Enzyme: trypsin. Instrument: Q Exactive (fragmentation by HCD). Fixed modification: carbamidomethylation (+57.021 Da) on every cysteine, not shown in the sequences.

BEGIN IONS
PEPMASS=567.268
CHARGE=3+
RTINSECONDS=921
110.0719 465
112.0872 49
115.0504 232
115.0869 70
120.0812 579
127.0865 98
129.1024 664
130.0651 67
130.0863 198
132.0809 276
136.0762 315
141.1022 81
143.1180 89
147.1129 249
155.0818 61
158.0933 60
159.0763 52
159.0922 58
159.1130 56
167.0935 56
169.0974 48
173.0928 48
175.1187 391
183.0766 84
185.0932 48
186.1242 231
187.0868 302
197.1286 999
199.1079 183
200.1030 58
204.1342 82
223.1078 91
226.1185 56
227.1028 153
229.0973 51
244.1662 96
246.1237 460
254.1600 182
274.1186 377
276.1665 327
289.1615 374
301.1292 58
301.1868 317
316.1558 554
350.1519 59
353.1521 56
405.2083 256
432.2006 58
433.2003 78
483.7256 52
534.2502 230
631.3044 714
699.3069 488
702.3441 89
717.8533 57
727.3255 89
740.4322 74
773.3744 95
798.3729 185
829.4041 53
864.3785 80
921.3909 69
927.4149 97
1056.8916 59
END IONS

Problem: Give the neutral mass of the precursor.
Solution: The value is 1698.782 Da, the product of (m/z − 1.00728) and 3.

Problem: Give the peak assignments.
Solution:
| m/z | ion |
|---|---|
| 175.1187 | y1 +R |
| 276.1665 | y2 +T |
| 405.2083 | y3 +E |
| 534.2502 | y4 +E |
| 631.3044 | y5 +P |
| 316.1558 | y5^2+ |
| 702.3441 | y6 +A |
| 773.3744 | y7 +A |
| 254.1600 | b2 +RP |
| 699.3069 | b6 |
| 350.1519 | b6^2+ |
| 798.3729 | b7 +V |
| 927.4149 | b8 +E |
| 158.0933 | y1-NH3 |
| 112.0872 | immonium R-NH3 |

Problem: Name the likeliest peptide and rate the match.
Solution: RPSQDDVEAAPEETR (99%)